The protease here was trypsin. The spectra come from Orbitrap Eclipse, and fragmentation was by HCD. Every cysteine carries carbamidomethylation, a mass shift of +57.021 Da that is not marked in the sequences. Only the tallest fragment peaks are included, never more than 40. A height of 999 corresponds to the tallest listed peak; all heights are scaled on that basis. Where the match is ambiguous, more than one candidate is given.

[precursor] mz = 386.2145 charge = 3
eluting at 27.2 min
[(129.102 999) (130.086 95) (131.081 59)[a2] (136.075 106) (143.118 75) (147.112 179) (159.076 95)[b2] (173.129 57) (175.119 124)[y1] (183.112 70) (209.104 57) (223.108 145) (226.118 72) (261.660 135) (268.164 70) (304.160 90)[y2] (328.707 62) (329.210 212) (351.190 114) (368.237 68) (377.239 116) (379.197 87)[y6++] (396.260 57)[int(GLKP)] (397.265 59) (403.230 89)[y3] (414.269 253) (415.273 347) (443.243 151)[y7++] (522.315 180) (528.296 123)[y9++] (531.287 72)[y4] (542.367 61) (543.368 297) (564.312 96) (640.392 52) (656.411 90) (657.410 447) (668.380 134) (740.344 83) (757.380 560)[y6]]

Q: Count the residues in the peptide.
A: Residues: 10.

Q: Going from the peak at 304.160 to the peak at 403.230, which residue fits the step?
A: Observed difference: 99.070. Matching residue: valine (V). Residue mass: 99.068.

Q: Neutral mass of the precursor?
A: 1155.622 Da, obtained as 3 × (m/z − 1.00728).

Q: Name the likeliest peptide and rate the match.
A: TGLKPEQVER
Confidence in the match: 99%